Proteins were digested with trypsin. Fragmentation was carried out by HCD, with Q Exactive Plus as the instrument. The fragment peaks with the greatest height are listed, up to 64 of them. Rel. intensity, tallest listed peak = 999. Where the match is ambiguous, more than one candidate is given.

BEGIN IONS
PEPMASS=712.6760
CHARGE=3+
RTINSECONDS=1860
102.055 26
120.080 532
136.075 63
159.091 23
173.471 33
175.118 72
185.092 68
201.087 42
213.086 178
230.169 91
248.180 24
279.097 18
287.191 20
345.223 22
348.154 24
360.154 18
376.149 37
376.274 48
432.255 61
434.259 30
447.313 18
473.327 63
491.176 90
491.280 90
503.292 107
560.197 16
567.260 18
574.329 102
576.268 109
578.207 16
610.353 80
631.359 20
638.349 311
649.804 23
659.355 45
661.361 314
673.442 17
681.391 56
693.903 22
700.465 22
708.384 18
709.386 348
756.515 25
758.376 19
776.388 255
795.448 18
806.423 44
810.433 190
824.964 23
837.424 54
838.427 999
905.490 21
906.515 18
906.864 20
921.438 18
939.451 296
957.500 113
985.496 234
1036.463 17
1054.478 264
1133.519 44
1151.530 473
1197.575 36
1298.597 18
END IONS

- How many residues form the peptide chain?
  A total of 18 residues.

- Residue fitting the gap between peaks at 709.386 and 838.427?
  The separation is 129.041, consistent with glutamate (E) at residue mass 129.043.

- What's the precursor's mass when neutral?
  Result 2135.006 Da; calc: (m/z − 1.00728) × 3.

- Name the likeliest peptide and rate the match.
  1. [TMT6plex]-GFGFAEFPDYDSAASAVR (confidence 99%)

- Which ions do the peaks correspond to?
  175.118 = y1; 345.223 = y3; 432.255 = y4; 503.292 = y5; 574.329 = y6; 661.361 = y7; 776.388 = y8; 939.451 = y9; 1054.478 = y10; 1151.530 = y11; 576.268 = y11^2; 1298.597 = y12; 649.804 = y12^2; 287.191 = b1; 434.259 = b2; 491.280 = b3; 638.349 = b4; 709.386 = b5; 838.427 = b6; 985.496 = b7; 1197.575 = b9; 758.376 = y8-18; 921.438 = y9-18; 1036.463 = y10-18; 1133.519 = y11-18; 567.260 = y11-18^2; 610.353 = a4; 681.391 = a5; 810.433 = a6; 957.500 = a7; 185.092 = internal PD-28; 201.087 = internal AE; 213.086 = internal PD; 279.097 = internal DY; 348.154 = internal FAE; 360.154 = internal FPD; 376.149 = internal PDY; 491.176 = internal PDYD; 578.207 = internal PDYDS; 102.055 = imm E; 120.080 = imm F; 136.075 = imm Y; 230.169 = tag ion

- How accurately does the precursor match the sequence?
  By calculation the m/z is 712.6794, which means an error of -4.7 ppm.